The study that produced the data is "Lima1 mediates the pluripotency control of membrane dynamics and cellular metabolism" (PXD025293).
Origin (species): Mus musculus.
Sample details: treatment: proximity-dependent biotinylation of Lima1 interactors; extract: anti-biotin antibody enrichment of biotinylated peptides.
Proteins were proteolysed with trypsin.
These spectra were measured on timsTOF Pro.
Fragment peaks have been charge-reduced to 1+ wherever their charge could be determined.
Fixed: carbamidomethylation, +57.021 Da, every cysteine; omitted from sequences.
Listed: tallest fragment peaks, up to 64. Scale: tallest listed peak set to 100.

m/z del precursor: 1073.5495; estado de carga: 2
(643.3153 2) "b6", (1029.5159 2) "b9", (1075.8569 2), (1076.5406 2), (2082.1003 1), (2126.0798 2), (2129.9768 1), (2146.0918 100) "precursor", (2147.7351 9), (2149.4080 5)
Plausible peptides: {"HGVSYVSLWPGLVQTEM[+15.9949]VK": "60%"}